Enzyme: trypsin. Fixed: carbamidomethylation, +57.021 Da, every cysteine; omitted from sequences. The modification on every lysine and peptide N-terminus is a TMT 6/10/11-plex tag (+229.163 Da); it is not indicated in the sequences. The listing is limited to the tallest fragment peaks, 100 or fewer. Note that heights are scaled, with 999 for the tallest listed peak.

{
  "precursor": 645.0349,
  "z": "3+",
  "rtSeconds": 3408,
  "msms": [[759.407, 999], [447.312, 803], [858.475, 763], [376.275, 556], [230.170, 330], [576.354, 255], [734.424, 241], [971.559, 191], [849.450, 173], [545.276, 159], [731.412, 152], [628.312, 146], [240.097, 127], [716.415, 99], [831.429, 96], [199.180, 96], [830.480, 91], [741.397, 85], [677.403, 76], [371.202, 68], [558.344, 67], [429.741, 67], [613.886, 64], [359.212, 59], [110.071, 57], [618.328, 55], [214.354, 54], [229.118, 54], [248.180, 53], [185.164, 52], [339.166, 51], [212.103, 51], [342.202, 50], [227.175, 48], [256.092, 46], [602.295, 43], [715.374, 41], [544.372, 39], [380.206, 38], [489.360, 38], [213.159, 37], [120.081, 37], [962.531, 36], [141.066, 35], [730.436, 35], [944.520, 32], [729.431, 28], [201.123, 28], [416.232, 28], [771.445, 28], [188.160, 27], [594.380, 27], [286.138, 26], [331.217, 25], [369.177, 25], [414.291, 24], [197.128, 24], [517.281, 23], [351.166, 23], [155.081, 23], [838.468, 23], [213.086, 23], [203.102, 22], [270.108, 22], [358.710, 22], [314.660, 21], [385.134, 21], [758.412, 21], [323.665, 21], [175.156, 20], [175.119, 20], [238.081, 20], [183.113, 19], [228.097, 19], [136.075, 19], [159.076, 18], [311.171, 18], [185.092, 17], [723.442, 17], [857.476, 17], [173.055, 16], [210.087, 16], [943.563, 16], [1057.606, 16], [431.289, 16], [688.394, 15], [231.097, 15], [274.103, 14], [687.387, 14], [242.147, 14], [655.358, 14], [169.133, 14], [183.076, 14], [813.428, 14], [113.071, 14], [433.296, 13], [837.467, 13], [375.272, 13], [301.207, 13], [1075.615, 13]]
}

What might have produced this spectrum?
  EGETLVLLDGTEAK | 99%

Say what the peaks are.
{"y1": 376.28, "y2": 447.31, "y3": 576.35, "y4": 677.40, "y5": 734.42, "y6": 849.45, "y7": 962.53, "y8": 1075.62, "b1": 359.21, "b2": 416.23, "b3": 545.28, "b5": 759.41, "b6": 858.48, "b7": 971.56, "y3-H2O": 558.34, "y5-H2O": 716.42, "y5-H2O²⁺": 358.71, "y7-H2O": 944.52, "y8-H2O": 1057.61, "b4-H2O": 628.31, "b5-H2O": 741.40, "a1": 331.22, "a3": 517.28, "a5": 731.41, "a6": 830.48, "a7": 943.56, "int GT-H2O": 141.07, "int GT": 159.08, "int DG": 173.06, "int LV-CO": 185.16, "int LL-CO": 199.18, "int LD-CO": 201.12, "int ET-CO": 203.10, "int ET-H2O": 213.09, "int LV": 213.16, "int LL": 227.18, "int LD": 229.12, "int ET": 231.10, "int DGT-H2O": 256.09, "int DGT": 274.10, "int LDG": 286.14, "int LLD": 342.20, "tag ion": 230.17}

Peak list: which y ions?
y1, y2, y3, y4, y5, y6, y7 and y8.